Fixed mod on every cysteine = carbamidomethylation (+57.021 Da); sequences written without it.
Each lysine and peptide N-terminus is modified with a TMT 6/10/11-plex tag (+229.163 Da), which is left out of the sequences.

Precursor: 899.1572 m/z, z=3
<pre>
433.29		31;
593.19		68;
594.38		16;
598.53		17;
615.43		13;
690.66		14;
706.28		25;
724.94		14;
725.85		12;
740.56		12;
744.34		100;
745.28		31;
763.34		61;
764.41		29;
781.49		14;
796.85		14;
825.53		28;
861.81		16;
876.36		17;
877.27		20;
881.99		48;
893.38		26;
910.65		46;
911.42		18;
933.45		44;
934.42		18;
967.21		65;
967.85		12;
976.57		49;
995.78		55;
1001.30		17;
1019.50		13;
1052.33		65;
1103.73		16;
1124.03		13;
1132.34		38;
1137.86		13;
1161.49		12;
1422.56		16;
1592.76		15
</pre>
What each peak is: 433.29 [y2], 593.19 [y3], 594.38 [y3 iso1], 615.43 [b4], 706.28 [y4], 740.56 [b13 2+], 744.34 [b5], 745.28 [b5 iso1], 763.34 [y5], 764.41 [y5 iso1], 796.85 [b14 2+], 825.53 [b15 2+], 876.36 [y6], 881.99 [b16 2+], 893.38 [prec-H2O 3+], 910.65 [b17 2+], 933.45 [y7], 934.42 [y7 iso1], 967.21 [b18 2+], 976.57 [y18 2+], 995.78 [b19 2+], 1052.33 [b20 2+], 1103.73 [y9], 1132.34 [b21 2+], 1422.56 [b12], 1592.76 [b14]
Sequence: SVAQEPGPPCGLGLGLGLGLCGK (prob. 99%)
Modified residues: only the fixed ones | Precursor error: -3.9 ppm | Bonds covered: 12 of 22 | Taxon: Homo sapiens | Observed mass: 2694.450 Da | Order taken from the database: S1-Q4, P6-L12, G22-K23

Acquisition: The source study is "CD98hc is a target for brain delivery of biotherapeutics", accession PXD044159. The sample analysed here came from Homo sapiens. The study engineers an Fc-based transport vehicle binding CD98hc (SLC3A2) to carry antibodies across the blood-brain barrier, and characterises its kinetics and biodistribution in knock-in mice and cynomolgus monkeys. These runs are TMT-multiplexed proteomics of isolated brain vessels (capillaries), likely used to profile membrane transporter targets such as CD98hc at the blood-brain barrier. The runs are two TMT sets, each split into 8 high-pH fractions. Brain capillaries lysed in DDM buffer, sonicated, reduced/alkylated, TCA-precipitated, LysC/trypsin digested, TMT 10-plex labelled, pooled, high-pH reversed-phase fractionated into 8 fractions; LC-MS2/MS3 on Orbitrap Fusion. For digestion, trypsin was used. How were the spectra acquired? On Orbitrap Fusion, using CID. Expect fragment mass errors of up to 0.5 m/z.